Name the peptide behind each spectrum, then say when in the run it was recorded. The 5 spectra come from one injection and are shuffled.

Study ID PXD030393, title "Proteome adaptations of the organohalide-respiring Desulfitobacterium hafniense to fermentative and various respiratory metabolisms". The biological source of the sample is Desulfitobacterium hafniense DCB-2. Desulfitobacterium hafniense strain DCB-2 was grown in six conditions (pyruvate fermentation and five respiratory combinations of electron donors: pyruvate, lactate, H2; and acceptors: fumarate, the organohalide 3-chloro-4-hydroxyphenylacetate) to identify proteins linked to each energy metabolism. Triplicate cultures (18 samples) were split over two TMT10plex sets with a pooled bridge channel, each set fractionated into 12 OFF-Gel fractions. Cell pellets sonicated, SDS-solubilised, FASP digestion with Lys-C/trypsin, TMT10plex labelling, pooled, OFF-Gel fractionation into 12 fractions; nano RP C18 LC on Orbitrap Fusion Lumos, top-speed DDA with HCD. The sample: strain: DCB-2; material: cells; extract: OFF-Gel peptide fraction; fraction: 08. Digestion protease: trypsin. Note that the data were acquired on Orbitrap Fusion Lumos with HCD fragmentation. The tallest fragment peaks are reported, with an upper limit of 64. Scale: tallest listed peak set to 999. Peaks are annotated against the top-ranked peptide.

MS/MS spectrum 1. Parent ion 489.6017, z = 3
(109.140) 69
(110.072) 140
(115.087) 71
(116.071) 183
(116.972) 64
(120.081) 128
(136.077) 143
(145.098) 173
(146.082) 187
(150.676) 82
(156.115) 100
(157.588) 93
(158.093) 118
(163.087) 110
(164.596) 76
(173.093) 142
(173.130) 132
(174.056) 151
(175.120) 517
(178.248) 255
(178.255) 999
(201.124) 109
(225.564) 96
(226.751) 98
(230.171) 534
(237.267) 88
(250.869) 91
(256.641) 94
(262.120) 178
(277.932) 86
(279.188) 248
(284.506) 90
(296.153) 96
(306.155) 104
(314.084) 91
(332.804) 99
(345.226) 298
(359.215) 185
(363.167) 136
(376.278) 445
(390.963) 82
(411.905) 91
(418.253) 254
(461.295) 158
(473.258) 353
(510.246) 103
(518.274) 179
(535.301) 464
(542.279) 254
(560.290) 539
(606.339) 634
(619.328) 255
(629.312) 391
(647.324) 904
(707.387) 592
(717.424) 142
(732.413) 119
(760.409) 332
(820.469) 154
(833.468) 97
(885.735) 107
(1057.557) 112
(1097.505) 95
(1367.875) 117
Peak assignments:
m/z 145.10: int(TA-CO)
m/z 158.09: y1-NH3
m/z 173.09: int(TA)
m/z 173.13: int(SL-CO)
m/z 175.12: y1
m/z 201.12: int(SL)
m/z 230.17: whole tag
m/z 262.12: int(AW[Trp->Kynurenin])
m/z 345.23: y3
m/z 359.22: b1
m/z 363.17: int(TAW[Trp->Kynurenin])
m/z 473.26: b2
m/z 518.27: y4-NH3
m/z 535.30: y4
m/z 542.28: b3-H2O
m/z 560.29: b3
m/z 606.34: y5
m/z 619.33: a4
m/z 629.31: b4-H2O
m/z 647.32: b4
m/z 707.39: y6
m/z 732.41: a5
m/z 760.41: b5
m/z 820.47: y7
Ranking:
1. [TMT6plex]-ENSSLTAW[Trp->Kynurenin]VAR, 0.90
RT: 81.7 min

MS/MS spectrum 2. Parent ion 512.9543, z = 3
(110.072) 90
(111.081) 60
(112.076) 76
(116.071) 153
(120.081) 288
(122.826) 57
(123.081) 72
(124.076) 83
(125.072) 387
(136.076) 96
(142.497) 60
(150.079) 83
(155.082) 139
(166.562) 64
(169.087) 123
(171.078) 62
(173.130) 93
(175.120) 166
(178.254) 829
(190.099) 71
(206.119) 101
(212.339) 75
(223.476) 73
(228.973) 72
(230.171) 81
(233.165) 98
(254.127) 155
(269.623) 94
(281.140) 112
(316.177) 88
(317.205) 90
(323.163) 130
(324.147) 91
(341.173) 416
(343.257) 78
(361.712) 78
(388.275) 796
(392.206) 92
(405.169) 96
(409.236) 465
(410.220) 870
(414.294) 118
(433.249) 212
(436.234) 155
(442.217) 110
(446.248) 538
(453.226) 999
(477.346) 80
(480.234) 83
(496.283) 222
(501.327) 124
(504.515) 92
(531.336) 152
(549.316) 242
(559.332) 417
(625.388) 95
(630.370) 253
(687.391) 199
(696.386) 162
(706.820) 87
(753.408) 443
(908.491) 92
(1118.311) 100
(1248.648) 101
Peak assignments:
m/z 120.08: F immonium
m/z 175.12: y1
m/z 230.17: whole tag
m/z 317.21: b1
m/z 436.23: y3
m/z 446.25: b2
m/z 531.34: a3
m/z 549.32: y4
m/z 559.33: b3
m/z 630.37: b4
m/z 687.39: b5
m/z 696.39: y5
m/z 753.41: y6
Ranking:
1. [TMT6plex]-SEIAGPGFINFR, 0.99
RT: 96.9 min

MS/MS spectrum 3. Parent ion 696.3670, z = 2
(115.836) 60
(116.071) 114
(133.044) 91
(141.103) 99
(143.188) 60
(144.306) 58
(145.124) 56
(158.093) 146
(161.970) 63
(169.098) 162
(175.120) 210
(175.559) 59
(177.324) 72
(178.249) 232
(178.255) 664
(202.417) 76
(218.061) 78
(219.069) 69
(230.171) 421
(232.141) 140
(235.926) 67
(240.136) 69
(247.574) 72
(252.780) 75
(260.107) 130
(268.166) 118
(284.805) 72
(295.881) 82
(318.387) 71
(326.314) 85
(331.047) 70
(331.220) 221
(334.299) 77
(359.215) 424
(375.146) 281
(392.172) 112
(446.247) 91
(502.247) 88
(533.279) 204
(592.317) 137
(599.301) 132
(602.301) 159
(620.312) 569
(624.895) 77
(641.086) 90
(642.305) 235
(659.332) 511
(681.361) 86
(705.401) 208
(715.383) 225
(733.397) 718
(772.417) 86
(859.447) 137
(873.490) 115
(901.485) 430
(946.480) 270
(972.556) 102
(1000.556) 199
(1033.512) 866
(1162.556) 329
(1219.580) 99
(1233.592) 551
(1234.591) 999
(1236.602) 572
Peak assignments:
m/z 133.04: C(cam) immonium
m/z 141.10: int(PA-CO)
m/z 158.09: y1-NH3
m/z 169.10: int(PA)
m/z 175.12: y1
m/z 218.06: int(C[Carbamidomethyl]G)
m/z 230.17: whole tag
m/z 232.14: y2
m/z 260.11: int(VC[Carbamidomethyl])
m/z 268.17: int(PAV)
m/z 331.22: a1
m/z 359.22: b1
m/z 375.15: y3-NH3
m/z 392.17: y3
m/z 446.25: b2
m/z 533.28: b3
m/z 592.32: a4
m/z 602.30: b4-H2O
m/z 620.31: b4
m/z 642.31: y6-NH3
m/z 659.33: y6
m/z 705.40: a5
m/z 715.38: b5-H2O
m/z 733.40: b5
m/z 772.42: y7
m/z 859.45: y8
m/z 873.49: a7
m/z 901.49: b7
m/z 946.48: y9
m/z 972.56: a8
m/z 1000.56: b8
m/z 1033.51: y10
Ranking:
1. [TMT6plex]-Q[Deamidated]SSSLPAVC[Carbamidomethyl]GR, 0.99
RT: 64.4 min

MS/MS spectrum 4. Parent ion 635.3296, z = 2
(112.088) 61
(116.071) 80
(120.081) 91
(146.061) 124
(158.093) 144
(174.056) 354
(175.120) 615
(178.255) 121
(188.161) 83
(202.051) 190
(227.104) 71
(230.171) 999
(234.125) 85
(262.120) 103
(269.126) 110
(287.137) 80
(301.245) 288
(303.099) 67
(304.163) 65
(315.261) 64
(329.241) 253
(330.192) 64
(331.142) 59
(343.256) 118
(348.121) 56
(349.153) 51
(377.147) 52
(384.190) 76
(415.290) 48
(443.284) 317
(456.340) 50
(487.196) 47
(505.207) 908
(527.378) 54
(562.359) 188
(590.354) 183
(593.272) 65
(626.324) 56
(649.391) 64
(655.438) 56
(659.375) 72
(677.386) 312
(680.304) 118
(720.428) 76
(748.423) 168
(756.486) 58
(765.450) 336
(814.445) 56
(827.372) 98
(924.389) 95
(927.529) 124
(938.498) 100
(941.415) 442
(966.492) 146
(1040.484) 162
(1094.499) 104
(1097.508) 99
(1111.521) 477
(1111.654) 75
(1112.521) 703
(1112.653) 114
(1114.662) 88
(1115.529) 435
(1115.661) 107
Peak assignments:
m/z 112.09: R-NH3 immonium
m/z 120.08: F immonium
m/z 158.09: y1-NH3
m/z 175.12: y1
m/z 230.17: whole tag
m/z 234.13: int(NF-CO)
m/z 262.12: int(NF)
m/z 287.14: y2-NH3
m/z 301.25: a1
m/z 304.16: y2
m/z 329.24: b1
m/z 331.14: int(NFS-H2O)
m/z 348.12: int(W[Dioxidation]E)
m/z 349.15: int(NFS)
m/z 377.15: int(SAW[Dioxidation])
m/z 415.29: a2
m/z 443.28: b2
m/z 505.21: y3-NH3
m/z 562.36: a3
m/z 590.35: b3
m/z 593.27: y4
m/z 626.32: parent-H2O++
m/z 649.39: a4
m/z 659.38: b4-H2O
m/z 677.39: b4
m/z 680.30: y5
m/z 720.43: a5
m/z 748.42: b5
m/z 827.37: y6
m/z 924.39: y7-NH3
m/z 938.50: a6
m/z 941.42: y7
m/z 966.49: b6
Ranking:
1. [TMT6plex]-VNFSAW[Dioxidation]ER, 0.90
RT: 82.9 min

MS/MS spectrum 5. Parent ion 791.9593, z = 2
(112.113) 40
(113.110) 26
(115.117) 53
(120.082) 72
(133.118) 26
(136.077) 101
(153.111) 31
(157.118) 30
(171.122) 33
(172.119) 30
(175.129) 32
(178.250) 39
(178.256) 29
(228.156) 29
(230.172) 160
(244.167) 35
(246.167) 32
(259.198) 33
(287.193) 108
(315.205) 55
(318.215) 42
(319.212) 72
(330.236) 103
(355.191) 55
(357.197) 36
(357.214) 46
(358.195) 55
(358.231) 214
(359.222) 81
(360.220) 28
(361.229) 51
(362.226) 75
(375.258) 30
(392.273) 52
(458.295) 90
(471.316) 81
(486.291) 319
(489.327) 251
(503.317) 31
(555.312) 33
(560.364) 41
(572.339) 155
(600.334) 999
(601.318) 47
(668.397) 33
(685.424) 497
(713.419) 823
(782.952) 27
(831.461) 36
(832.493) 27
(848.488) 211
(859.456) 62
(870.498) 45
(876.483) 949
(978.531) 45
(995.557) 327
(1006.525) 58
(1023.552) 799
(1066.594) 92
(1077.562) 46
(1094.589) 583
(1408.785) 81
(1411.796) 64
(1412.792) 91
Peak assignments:
m/z 120.08: F immonium
m/z 136.08: Y immonium
m/z 230.17: whole tag
m/z 259.20: a1
m/z 287.19: b1
m/z 330.24: a2
m/z 358.23: b2
m/z 458.30: a3
m/z 471.32: y2-H2O
m/z 486.29: b3
m/z 489.33: y2
m/z 560.36: y3
m/z 572.34: a4
m/z 600.33: b4
m/z 685.42: a5
m/z 713.42: b5
m/z 782.95: parent-H2O++
m/z 848.49: a6
m/z 859.46: b6-NH3
m/z 870.50: y5
m/z 876.48: b6
m/z 995.56: a7
m/z 1006.53: b7-NH3
m/z 1023.55: b7
m/z 1066.59: a8
m/z 1077.56: b8-NH3
m/z 1094.59: b8
Ranking:
1. [TMT6plex]-GAQNIYFAP[Oxidation]K[TMT6plex], 0.90
RT: 90.4 min